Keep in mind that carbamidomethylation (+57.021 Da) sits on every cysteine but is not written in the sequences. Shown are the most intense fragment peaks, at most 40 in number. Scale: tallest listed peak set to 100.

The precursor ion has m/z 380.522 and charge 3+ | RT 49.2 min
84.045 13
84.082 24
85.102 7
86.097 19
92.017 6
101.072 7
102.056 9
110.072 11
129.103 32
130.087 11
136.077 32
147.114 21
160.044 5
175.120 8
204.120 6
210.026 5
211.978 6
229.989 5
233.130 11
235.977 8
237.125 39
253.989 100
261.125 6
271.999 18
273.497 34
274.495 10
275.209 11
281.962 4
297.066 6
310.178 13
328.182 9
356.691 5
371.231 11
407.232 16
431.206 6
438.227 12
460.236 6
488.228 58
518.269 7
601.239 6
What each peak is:
immonium K-NH3	84.082
immonium H	110.072
y(1)-H2O	129.103
y(1)-NH3	130.087
immonium Y	136.077
y(1)	147.114
a(2)	237.125
y(2)	275.209
y(6) 2+	328.182
y(7) 2+	356.691
y(8) 2+	438.227
Shortlist: {"TYYGHGADKK": "99%"}
Mods: none
Elemental formula: C51H74N14O16
Neutral mass: 1138.544 Da

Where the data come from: Digestion was done with trypsin. Spectra from Q Exactive.